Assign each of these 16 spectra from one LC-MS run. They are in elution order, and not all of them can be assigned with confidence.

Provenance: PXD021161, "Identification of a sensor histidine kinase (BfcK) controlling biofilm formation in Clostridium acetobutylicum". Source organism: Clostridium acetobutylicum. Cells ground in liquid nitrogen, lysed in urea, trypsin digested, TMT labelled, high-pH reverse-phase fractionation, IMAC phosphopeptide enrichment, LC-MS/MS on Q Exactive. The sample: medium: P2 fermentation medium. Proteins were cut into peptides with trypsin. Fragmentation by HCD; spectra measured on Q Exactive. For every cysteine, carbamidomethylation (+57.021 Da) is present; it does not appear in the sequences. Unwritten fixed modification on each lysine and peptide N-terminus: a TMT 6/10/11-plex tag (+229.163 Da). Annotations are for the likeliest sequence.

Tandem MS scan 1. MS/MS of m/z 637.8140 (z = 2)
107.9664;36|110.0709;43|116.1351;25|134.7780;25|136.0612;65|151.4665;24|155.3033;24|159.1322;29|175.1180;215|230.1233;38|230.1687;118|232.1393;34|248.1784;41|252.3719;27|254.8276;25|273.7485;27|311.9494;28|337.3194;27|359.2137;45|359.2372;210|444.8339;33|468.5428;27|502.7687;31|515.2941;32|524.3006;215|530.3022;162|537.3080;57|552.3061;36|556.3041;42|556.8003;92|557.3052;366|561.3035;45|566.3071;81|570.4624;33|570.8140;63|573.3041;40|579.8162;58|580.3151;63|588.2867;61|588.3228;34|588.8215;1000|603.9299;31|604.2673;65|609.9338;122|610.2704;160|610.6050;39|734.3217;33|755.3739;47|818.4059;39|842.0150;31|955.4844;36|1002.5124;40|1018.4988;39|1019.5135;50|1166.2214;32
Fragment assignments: none made
Possible sequences: unassigned

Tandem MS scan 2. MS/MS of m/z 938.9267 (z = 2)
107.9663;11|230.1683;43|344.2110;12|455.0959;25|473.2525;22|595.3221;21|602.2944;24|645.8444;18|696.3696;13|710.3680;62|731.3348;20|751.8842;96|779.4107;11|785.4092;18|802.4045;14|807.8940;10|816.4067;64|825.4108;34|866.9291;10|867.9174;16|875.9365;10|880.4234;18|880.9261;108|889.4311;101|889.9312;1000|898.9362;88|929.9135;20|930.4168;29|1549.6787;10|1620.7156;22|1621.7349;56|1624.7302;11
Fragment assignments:
230.1683  tag ion
344.2110  b1
473.2525  b2
595.3221  b6 2+
602.2944  b3
645.8444  b7 2+
710.3680  b8 2+
731.3348  b4
751.8842  b9-H3PO4 2+
816.4067  b10-H3PO4 2+
889.9312  p-H3PO4 2+
929.9135  p-H2O 2+
930.4168  p-H2O 2+ isotope
Possible sequences:
#1 NEEETKTET[+79.9663]EE 98%
Molecular formula: C68[13C]8H124N15[15N]2O35P
Matched intensity: 71%
Backbone bonds with an ion: 7 of 10
Order taken from the database: T5-K6, T9-E11

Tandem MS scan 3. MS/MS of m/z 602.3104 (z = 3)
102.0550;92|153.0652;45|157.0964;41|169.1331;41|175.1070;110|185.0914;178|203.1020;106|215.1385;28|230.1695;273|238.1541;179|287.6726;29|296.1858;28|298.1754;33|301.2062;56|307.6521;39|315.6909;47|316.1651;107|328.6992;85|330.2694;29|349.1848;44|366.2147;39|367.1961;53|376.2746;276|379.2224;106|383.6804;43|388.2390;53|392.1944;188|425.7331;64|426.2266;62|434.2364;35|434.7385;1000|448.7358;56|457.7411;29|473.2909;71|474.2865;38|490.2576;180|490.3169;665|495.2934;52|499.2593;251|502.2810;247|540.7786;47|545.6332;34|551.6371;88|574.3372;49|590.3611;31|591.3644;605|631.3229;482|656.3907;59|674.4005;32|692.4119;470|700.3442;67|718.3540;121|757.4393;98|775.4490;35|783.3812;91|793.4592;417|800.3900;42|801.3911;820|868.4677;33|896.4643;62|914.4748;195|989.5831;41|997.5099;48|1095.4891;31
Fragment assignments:
102.0550  E immonium
175.1070  internal TT-CO
185.0914  internal TT-H2O
203.1020  internal TT
215.1385  internal IT
230.1695  tag ion
287.6726  y3-NH3 2+
296.1858  y3 2+
301.2062  b1
376.2746  y1
388.2390  b2
473.2909  y2-NH3
474.2865  a3
490.3169  y2
495.2934  y7-H3PO4 2+
502.2810  b3
574.3372  y3-NH3
591.3644  y3
631.3229  b4
674.4005  y4-H2O
692.4119  y4
700.3442  b5-H2O
718.3540  b5
775.4490  y5-H2O
793.4592  y5
801.3911  b6-H3PO4
914.4748  b7-H3PO4
989.5831  y7-H3PO4
1095.4891  b8-H2O
Possible sequences:
#1 ASNEST[+79.9663]ITTTNK 98%
Molecular formula: C66[13C]8H128N17[15N]2O30P
Matched intensity: 62%
Backbone bonds with an ion: 10 of 11
Order taken from the database: T6-I7

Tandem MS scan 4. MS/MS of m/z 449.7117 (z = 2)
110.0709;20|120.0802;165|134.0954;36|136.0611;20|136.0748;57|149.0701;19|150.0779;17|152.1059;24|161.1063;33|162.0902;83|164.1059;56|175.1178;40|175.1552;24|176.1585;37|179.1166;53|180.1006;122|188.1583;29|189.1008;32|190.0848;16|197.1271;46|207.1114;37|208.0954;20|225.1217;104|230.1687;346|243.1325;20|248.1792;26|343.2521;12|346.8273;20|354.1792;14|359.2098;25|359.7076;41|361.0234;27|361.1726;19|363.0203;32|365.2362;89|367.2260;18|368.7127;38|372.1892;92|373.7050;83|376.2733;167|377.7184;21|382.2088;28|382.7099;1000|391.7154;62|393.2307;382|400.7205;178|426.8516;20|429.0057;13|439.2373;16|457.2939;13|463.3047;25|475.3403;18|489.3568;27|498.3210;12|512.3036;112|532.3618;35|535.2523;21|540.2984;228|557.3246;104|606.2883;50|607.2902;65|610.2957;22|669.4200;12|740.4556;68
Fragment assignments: none made
Possible sequences: unidentified

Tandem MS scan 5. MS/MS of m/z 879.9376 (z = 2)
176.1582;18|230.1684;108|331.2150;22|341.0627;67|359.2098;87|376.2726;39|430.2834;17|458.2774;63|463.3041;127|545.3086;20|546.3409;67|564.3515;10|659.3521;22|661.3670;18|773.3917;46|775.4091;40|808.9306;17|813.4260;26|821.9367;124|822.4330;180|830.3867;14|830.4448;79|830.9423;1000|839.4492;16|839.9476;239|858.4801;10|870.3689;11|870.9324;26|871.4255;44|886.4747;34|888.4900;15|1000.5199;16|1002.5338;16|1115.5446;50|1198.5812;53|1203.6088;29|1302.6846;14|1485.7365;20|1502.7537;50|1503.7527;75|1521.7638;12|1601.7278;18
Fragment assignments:
230.1684  tag ion
331.2150  a1
359.2098  b1
376.2726  y1
430.2834  a2
458.2774  b2
463.3041  y2
545.3086  b3
546.3409  y3-H3PO4
659.3521  b4
661.3670  y4-H3PO4
773.3917  b5
775.4091  y5-H3PO4
830.9423  p-H3PO4 2+
858.4801  a6
870.9324  p-H2O 2+
886.4747  b6
888.4900  y6-H3PO4
1000.5199  b7
1002.5338  y7-H3PO4
1115.5446  b8
1198.5812  b9-H3PO4
1203.6088  y9-H3PO4
1302.6846  y10-H3PO4
Possible sequences:
#1 EVSNNINDT[+79.9663]SK 99%
Molecular formula: C64[13C]8H122N17[15N]2O29P
Matched intensity: 66%
Backbone bonds with an ion: 10 of 10
Order taken from the database: none

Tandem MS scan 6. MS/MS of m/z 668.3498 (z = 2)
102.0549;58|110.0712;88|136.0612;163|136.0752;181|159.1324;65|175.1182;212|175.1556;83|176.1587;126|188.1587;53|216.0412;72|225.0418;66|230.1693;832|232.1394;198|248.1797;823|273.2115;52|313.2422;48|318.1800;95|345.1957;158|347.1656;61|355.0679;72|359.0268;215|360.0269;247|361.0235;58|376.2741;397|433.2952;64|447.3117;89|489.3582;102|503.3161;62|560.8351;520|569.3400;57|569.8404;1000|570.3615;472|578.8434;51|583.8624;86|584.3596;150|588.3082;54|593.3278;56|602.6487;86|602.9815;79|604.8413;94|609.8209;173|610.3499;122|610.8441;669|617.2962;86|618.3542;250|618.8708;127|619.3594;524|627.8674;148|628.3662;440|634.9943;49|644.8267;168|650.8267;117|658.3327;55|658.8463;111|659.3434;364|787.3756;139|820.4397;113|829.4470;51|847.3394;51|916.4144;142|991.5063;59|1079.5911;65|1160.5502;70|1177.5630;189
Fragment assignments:
102.0549  E immonium
136.0752  Y immonium
230.1693  tag ion
376.2741  y1
489.3582  y2
619.3594  p-H3PO4 2+
659.3434  p-H2O 2+
847.3394  b5
Possible sequences:
#1 YS[+79.9663]GTEIK 45%
#2 YSGT[+79.9663]EIK 25%

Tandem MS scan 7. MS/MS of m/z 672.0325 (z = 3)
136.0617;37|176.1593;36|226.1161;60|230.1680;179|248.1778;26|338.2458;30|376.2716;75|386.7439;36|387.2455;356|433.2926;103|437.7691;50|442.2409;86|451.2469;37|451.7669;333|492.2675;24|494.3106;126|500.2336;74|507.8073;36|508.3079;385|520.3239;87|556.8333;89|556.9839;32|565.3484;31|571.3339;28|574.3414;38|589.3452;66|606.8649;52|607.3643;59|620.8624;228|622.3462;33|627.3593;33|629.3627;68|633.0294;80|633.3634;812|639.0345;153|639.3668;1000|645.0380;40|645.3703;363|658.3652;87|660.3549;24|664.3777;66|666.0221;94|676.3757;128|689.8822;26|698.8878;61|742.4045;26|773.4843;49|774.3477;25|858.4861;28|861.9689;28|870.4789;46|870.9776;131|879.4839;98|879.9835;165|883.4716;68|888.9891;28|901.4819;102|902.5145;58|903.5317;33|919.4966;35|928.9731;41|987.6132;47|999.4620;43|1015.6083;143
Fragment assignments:
226.1161  internal PQ
230.1680  tag ion
376.2716  y1
387.2455  b3 2+
433.2926  y2
451.2469  y7-H3PO4 2+
451.7669  b4 2+
500.2336  y7 2+
508.3079  b5 2+
520.3239  y3
556.8333  b6 2+
589.3452  y4-H3PO4
620.8624  b7 2+
639.3668  p-H3PO4 3+
664.3777  b8 2+
666.0221  p-H2O 3+
676.3757  y5-H3PO4
698.8878  b9-H3PO4 2+
742.4045  b10-H3PO4 2+
773.4843  b3
774.3477  y5
901.4819  y7-H3PO4
987.6132  a5
999.4620  y7
1015.6083  b5
Possible sequences:
#1 AKDELPQSS[+79.9663]SGK 85%
#2 AKDELPQS[+79.9663]SSGK 10%
Molecular formula: C75[13C]12H148N18[15N]3O30P
Matched intensity: 55%
Backbone bonds with an ion: 9 of 11
Order taken from the database: A1-D3

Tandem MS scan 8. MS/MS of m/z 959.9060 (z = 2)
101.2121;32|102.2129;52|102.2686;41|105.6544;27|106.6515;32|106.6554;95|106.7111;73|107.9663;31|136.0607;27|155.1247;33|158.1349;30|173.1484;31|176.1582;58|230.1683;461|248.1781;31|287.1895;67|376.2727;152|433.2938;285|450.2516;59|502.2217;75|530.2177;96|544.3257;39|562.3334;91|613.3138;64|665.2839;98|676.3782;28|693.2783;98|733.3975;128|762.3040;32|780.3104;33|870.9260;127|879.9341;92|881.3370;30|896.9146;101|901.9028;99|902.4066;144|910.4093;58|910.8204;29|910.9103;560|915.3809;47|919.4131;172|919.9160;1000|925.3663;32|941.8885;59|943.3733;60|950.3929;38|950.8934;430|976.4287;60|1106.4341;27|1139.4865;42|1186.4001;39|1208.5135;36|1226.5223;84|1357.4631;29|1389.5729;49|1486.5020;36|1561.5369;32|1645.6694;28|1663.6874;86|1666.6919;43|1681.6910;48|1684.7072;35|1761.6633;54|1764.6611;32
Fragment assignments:
230.1683  tag ion
287.1895  b1
376.2727  y1
433.2938  y2
502.2217  a2
530.2177  b2
544.3257  y3-H2O
562.3334  y3
665.2839  a3
676.3782  y4
693.2783  b3
733.3975  y5
762.3040  b4-H2O
780.3104  b4
910.9103  p-H3PO4 2+
915.3809  a5
925.3663  b5-H2O
943.3733  b5
950.8934  p-H2O 2+
976.4287  y6
1139.4865  y7
1186.4001  b6
1208.5135  y8-H2O
1226.5223  y8
1357.4631  b8
1389.5729  y9
1486.5020  b9
Possible sequences:
#1 GY[+79.9663]YSYY[+79.9663]GNEGK 90%
#2 GYY[+79.9663]SYY[+79.9663]GNEGK 5%
Molecular formula: C76[13C]8H119N15[15N]2O30P2
Matched intensity: 51%
Backbone bonds with an ion: 10 of 10
Order taken from the database: none

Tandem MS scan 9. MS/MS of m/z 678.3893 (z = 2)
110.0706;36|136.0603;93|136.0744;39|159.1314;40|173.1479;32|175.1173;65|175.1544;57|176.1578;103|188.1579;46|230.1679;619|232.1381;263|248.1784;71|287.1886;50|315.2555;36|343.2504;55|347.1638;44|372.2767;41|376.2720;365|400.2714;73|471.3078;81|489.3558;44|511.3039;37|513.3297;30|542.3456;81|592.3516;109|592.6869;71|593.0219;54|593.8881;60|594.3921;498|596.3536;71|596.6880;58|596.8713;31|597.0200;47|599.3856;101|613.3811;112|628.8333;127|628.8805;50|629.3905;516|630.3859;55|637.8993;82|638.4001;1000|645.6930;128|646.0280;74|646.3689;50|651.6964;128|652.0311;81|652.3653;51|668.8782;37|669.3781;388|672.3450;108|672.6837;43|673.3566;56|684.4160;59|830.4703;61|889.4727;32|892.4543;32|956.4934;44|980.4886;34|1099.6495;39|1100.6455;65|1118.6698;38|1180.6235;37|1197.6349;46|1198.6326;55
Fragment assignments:
230.1679  tag ion
287.1886  b1
372.2767  a2
376.2720  y1
400.2714  b2
471.3078  b3
489.3558  y2
629.3905  p-H3PO4 2+
669.3781  p-H2O 2+
956.4934  y6
980.4886  b7
Possible sequences:
#1 GIAQT[+79.9663]SLK 35%
#2 GIAQTS[+79.9663]LK 15%

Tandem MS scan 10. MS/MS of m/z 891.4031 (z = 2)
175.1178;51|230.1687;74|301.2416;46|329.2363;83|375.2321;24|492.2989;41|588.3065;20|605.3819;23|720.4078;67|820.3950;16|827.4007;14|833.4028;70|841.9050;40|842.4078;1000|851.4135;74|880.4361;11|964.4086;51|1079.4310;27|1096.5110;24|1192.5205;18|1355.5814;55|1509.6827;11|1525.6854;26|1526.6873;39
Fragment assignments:
175.1178  y1
230.1687  tag ion
301.2416  a1
329.2363  b1
375.2321  y3
492.2989  b2
588.3065  y6-H3PO4
605.3819  b3
720.4078  b4
842.4078  p-H3PO4 2+
880.4361  b5
964.4086  y9-H3PO4
1079.4310  y10-H3PO4
1096.5110  b7
1192.5205  y11-H3PO4
1355.5814  y12-H3PO4
Possible sequences:
#1 VYIDCSESGS[+79.9663]TVR 50%
#2 VYIDCSES[+79.9663]GSTVR 45%

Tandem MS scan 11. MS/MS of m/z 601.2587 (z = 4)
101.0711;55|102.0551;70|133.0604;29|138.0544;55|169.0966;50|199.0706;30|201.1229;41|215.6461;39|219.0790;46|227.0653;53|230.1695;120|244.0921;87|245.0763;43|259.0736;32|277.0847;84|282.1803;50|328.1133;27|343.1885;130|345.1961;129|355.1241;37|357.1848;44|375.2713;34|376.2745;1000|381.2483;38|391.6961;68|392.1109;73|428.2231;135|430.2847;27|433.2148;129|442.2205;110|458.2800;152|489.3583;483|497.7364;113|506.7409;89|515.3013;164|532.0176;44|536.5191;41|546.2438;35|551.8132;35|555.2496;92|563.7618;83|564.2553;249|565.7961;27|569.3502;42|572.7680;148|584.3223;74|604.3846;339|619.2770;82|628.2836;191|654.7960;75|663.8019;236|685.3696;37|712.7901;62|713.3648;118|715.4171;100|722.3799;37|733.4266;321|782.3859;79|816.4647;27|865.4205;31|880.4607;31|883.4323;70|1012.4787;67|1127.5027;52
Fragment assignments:
101.0711  Q immonium
102.0551  E immonium
219.0790  internal AM[+15.9949]
227.0653  internal ED-H2O
230.1695  tag ion
244.0921  internal DQ
245.0763  internal ED
259.0736  internal M[+15.9949]E-H2O
277.0847  internal M[+15.9949]E
345.1961  b1
376.2745  y1
392.1109  internal M[+15.9949]ED
430.2847  a2
458.2800  b2
489.3583  y2
515.3013  b3
584.3223  b4-H3PO4
604.3846  y3
713.3648  b5-H3PO4
715.4171  y4-H2O
733.4266  y4
816.4647  y5-CH4SO
880.4607  y5
Possible sequences:
#1 DIGS[+79.9663]ES[+79.9663]TEDQAM[+15.9949]EDIK 60%
#2 DIGS[+79.9663]EST[+79.9663]EDQAM[+15.9949]EDIK 40%

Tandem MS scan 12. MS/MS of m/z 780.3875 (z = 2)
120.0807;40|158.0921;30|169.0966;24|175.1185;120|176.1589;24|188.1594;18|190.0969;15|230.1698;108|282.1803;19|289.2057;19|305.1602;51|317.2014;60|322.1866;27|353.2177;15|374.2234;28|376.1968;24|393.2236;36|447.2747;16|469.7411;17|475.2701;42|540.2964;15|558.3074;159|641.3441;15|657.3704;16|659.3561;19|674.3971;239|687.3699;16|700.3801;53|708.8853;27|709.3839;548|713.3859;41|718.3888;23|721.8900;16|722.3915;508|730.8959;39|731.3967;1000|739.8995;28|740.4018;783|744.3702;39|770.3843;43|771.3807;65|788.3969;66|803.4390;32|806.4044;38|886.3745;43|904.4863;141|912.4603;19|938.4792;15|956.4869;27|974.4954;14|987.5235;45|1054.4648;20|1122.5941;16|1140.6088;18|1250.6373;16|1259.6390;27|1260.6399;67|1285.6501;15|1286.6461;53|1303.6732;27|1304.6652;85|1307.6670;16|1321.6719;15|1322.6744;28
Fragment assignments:
120.0807  F immonium
158.0921  y1-NH3
169.0966  internal PA
175.1185  y1
230.1698  tag ion
282.1803  internal PAI
289.2057  a1
305.1602  y2-NH3
317.2014  b1
322.1866  y2
353.2177  internal PAIA
374.2234  b2
376.1968  y3-NH3
393.2236  y3
447.2747  a3
475.2701  b3
558.3074  b4-H3PO4
657.3704  y6-NH3
659.3561  b5-H3PO4
674.3971  y6
731.3967  p-H3PO4 2+
771.3807  p-H2O 2+
788.3969  b6-H3PO4
803.4390  y7
886.3745  b6
904.4863  y8
956.4869  b8-H3PO4
987.5235  y9-H3PO4
1054.4648  b8
1140.6088  b10-H3PO4
Possible sequences:
#1 SGTT[+79.9663]TEPAIAFR 98%
Molecular formula: C62[13C]4H108N16[15N]O24P
Matched intensity: 48%
Backbone bonds with an ion: 10 of 11
Order taken from the database: P7-A8

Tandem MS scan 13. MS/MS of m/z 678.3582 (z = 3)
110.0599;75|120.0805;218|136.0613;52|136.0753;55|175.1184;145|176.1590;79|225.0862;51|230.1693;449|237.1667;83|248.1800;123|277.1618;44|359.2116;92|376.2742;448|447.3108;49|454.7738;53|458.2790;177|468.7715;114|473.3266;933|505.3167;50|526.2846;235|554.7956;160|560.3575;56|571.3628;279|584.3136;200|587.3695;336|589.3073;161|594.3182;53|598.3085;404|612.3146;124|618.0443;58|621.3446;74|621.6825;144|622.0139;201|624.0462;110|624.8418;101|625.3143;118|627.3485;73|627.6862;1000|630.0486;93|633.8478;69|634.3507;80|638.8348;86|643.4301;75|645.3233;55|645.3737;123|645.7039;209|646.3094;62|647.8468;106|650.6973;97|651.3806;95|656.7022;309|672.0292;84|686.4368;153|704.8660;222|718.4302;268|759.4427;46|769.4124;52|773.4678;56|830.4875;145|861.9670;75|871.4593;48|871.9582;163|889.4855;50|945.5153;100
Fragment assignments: none made
Possible sequences: none found

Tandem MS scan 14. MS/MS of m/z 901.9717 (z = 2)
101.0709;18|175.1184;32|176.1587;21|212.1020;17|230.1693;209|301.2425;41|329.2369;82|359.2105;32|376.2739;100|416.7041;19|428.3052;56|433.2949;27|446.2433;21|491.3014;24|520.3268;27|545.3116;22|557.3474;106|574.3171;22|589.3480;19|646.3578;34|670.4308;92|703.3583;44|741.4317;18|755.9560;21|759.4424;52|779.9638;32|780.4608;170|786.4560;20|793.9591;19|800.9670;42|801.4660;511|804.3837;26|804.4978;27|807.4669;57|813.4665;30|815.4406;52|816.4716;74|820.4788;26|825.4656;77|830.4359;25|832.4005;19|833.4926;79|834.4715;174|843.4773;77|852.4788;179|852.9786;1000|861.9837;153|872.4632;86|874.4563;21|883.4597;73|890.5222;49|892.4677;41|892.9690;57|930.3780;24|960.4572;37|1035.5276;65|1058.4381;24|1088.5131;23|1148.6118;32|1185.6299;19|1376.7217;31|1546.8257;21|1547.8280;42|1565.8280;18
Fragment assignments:
230.1693  tag ion
301.2425  a1
329.2369  b1
376.2739  y1
428.3052  b2
433.2949  y2
520.3268  y3
557.3474  b3
589.3480  y4-H3PO4
670.4308  b4
815.4406  y6-H3PO4
833.4926  b5
852.9786  p-H3PO4 2+
872.4632  y7-H3PO4
890.5222  b6
892.9690  p-H2O 2+
1035.5276  y8-H3PO4
1148.6118  y9-H3PO4
1185.6299  b9-H3PO4
1376.7217  y11-H3PO4
Possible sequences:
#1 VVEIYGPES[+79.9663]SGK 98%
Molecular formula: C72[13C]8H130N15[15N]2O27P
Matched intensity: 48%
Backbone bonds with an ion: 9 of 11
Order taken from the database: P7-S9

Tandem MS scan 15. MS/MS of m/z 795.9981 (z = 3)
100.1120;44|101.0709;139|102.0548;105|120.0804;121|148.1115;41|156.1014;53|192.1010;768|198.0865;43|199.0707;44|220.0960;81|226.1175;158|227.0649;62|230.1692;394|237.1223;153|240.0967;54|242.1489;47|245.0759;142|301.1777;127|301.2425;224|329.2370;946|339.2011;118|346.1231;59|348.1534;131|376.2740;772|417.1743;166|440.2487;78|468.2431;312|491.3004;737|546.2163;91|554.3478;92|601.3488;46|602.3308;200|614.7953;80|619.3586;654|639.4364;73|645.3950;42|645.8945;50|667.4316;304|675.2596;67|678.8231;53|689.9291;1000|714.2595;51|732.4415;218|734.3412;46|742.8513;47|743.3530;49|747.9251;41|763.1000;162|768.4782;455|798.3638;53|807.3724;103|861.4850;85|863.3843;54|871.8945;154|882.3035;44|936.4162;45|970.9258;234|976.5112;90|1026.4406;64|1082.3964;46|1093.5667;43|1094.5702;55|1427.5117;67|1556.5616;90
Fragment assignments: none made
Possible sequences: not identified

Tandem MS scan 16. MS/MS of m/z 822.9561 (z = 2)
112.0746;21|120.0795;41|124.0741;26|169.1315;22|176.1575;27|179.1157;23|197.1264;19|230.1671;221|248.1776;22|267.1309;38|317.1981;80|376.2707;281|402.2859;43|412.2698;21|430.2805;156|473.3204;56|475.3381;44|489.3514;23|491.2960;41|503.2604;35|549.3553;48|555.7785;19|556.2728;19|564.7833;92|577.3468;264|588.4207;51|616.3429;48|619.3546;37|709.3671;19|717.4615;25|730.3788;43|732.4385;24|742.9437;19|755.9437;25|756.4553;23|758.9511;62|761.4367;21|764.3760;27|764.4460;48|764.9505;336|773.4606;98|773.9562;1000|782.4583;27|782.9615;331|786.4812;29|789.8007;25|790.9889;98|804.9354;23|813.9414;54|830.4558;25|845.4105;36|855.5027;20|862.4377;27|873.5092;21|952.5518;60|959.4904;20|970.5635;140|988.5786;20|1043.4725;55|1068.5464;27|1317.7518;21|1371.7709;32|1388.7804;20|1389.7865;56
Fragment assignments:
120.0795  F immonium
230.1671  tag ion
317.1981  b1
376.2707  y1
402.2859  a2
412.2698  b2-H2O
430.2805  b2
475.3381  y2
549.3553  a3
577.3468  b3
588.4207  y3
717.4615  y4
761.4367  b5
773.9562  p-H3PO4 2+
786.4812  y5-H3PO4
813.9414  p-H2O 2+
830.4558  b6-H3PO4
873.5092  y6-H3PO4
959.4904  b7-H3PO4
970.5635  y7-H3PO4
1068.5464  y7
Possible sequences:
#1 SLFPSS[+79.9663]ELVK 95%
Molecular formula: C67[13C]8H124N13[15N]2O23P
Matched intensity: 55%
Backbone bonds with an ion: 8 of 9
Order taken from the database: P4-S5